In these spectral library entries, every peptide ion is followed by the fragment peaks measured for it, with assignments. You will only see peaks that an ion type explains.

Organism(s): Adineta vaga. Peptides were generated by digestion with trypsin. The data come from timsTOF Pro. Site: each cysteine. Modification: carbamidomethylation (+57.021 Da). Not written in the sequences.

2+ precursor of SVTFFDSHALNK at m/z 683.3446
(261.1573;6) [y(2)]
(411.1615;11) [DSHA internal]
(417.2098;22) [b(4)-H2O]
(445.2721;9) [y(4)]
(511.2184;8) [TFFD internal]
(581.2853;13) [y(10)-H2O(2+)]
(582.3365;18) [y(5)]
(590.2944;32) [y(10)(2+)]
(669.3682;27) [y(6)]
(766.3763;8) [y(7)-H2O]
(784.3932;46) [y(7)]
(931.4634;100) [y(8)]
(992.4511;6) [b(9)]
(1061.5059;13) [y(9)-NH3]
(1078.5309;44) [y(9)]
(1179.5824;37) [y(10)]
(1180.5830;53) [y(10) M+1]
Match probability: 0.99

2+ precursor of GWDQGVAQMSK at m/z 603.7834
(216.1143;7) [a(2)]
(234.1459;4) [y(2)]
(244.0918;5) [DQ internal]
(244.1080;17) [b(2)]
(301.1134;8) [DQG internal]
(356.1943;3) [QGVA internal]
(359.1357;16) [b(3)]
(365.1860;18) [y(3)]
(400.1826;4) [DQGV internal]
(475.2340;4) [y(4)-H2O]
(476.2181;6) [y(4)-NH3]
(487.1954;4) [b(4)]
(493.2455;15) [y(4)]
(527.1901;5) [b(5)-NH3]
(544.2159;4) [b(5)]
(547.2552;3) [y(5)-NH3]
(564.2809;59) [y(5)]
(566.7605;4) [y(10)-NH3(2+)]
(615.2913;4) [a(6)]
(643.2844;4) [b(6)]
(663.3507;18) [y(6)]
(720.3716;100) [y(7)]
(824.3702;2) [b(8)-H2O]
(830.4140;3) [y(8)-H2O]
(831.4016;31) [y(8)-NH3]
(842.3801;2) [b(8)]
(848.4288;37) [y(8)]
(945.4299;19) [a(9)]
(955.4050;2) [b(9)-H2O]
(956.4045;2) [b(9)-H2O M+1]
(963.4565;92) [y(9)]
(973.4221;3) [b(9)]
Match probability: 0.99

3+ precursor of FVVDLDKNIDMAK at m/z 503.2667
(247.1434;8) [b(2)]
(343.1630;18) [NID internal]
(349.1889;16) [y(3)]
(410.2227;8) [y(7)(2+)]
(464.2183;22) [y(4)]
(471.2548;13) [LDKN internal]
(573.2841;15) [y(10)-NH3(2+)]
(577.3020;23) [y(5)]
(680.8632;19) [y(12)(2+)]
(691.3477;56) [y(6)]
(799.4330;8) [b(7)-H2O]
(819.4401;39) [y(7)]
(913.4646;12) [b(8)-H2O]
(934.4628;52) [y(8)]
(1047.5491;32) [y(9)]
(1162.5806;86) [y(10)]
(1243.6335;19) [y(11)-H2O]
(1261.6458;100) [y(11)]
Match probability: 0.99

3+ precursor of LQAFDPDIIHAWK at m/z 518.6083
(326.1707;4) [PDI internal]
(328.1141;14) [DPD internal]
(333.1923;2) [y(2)]
(404.2318;13) [y(3)]
(441.2005;3) [DPDI internal]
(541.2881;24) [y(4)]
(547.7828;6) [y(9)(2+)]
(575.2859;4) [b(5)]
(576.3191;8) [PDIIH internal]
(647.3497;15) [PDIIHA internal]
(654.3749;14) [y(5)]
(767.4611;15) [y(6)]
(787.3738;3) [b(7)]
(882.4299;7) [b(8)-H2O]
(882.4919;8) [y(7)]
(979.5396;100) [y(8)]
(1094.5631;15) [y(9)]
Match probability: 0.99